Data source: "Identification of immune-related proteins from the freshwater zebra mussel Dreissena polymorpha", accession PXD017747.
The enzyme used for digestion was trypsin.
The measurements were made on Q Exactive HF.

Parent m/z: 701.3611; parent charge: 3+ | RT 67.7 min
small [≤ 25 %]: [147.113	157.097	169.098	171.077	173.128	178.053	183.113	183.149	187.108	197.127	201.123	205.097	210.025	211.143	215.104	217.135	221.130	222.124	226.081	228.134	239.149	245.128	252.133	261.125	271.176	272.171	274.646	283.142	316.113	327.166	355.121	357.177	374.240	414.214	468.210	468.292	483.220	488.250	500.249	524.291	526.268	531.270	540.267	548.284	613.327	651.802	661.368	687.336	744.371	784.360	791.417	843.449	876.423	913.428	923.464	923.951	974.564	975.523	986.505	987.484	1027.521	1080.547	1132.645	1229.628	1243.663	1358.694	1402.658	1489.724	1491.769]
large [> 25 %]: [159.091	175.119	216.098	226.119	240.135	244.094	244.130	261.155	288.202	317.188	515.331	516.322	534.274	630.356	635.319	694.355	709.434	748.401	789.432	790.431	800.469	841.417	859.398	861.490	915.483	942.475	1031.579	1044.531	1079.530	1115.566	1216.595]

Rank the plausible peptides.
KQNELMDKAEDVADQVLR
Confidence in the match: 90%

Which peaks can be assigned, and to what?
{"175.119": "y1", "288.202": "y2", "515.331": "y4", "630.356": "y5", "800.469": "y7", "915.483": "y8", "1044.531": "y9", "1115.566": "y10", "1243.663": "y11", "1358.694": "y12", "1489.724": "y13", "923.464": "y16²⁺", "500.249": "b4", "613.327": "b5", "744.371": "b6", "859.398": "b7", "987.484": "b8", "651.802": "b11²⁺", "271.176": "y2-NH3", "239.149": "b2-H2O", "240.135": "b2-NH3", "483.220": "b4-NH3", "316.113": "int(AED)", "357.177": "int(NEL)", "488.250": "int(LMDK)"}

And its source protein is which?
Surfeit locus protein 4 (DPMN_049059, A0A9D4DCS6), residues 3 to 20.

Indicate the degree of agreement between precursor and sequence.
The m/z should be 701.3564 in theory, so the error is +6.7 ppm.